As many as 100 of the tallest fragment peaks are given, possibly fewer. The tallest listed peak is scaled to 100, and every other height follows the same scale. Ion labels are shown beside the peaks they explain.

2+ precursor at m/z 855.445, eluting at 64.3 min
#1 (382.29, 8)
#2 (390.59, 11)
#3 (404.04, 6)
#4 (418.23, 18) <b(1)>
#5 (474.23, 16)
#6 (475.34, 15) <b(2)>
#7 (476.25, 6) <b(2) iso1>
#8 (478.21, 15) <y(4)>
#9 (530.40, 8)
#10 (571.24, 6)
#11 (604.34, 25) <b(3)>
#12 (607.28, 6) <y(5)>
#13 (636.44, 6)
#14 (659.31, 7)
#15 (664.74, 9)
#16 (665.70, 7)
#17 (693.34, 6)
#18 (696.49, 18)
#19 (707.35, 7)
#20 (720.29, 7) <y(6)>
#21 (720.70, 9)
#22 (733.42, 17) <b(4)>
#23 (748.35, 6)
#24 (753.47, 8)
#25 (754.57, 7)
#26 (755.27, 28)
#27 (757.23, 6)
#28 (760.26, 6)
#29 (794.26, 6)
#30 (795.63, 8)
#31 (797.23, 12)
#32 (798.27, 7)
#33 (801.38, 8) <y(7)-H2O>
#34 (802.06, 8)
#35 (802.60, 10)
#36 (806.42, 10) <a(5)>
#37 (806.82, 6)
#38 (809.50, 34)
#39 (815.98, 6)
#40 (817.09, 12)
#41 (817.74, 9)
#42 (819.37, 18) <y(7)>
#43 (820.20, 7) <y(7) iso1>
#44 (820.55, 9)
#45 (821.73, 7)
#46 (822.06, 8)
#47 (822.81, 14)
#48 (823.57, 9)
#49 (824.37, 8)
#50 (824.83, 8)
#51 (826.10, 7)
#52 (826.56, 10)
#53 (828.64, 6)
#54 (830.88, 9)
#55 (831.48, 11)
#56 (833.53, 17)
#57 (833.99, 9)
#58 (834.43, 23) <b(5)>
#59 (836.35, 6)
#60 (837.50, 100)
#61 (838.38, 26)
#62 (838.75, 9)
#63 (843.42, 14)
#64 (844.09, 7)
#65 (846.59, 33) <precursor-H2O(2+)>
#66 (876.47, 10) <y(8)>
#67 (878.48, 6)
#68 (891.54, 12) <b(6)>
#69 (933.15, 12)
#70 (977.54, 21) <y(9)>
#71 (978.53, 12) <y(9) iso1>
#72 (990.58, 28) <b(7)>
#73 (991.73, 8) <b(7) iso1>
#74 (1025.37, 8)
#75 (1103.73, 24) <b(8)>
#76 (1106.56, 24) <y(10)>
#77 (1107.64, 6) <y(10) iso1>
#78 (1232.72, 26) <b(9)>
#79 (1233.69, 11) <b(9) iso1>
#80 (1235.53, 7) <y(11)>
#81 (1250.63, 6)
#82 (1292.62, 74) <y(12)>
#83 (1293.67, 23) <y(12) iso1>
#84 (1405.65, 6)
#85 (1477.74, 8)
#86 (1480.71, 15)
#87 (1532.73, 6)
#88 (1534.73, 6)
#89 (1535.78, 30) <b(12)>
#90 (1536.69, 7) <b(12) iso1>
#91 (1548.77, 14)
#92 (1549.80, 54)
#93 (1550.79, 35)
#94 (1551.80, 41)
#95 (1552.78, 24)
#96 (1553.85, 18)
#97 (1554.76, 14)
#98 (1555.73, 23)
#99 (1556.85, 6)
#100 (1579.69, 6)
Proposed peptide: (+304.21)-IGEETGVIETSDR
Confidence: 0.99
Alternatives: none in contention
Modified residues: a TMTpro tag on the N-terminus
Bonds covered: 10 of 12
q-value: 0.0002
Source protein: Protocadherin Fat 1 (FAT1, Q14517)
Protein positions: 1084-1096
Species: Homo sapiens

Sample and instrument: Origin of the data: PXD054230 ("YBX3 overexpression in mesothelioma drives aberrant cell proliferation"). Sample: Homo sapiens. Experimental condition: material: cultured cells; extract: OOPS interface (RNA-bound proteins); mixed conditions: mesothelioma patient-derived cell lines 7T, 8T, 13T and healthy primary control cells. The proteins were cleaved with trypsin. Which instrument and fragmentation? Orbitrap Fusion Lumos and CID. The fragment scans are low resolution (about ±0.5 m/z).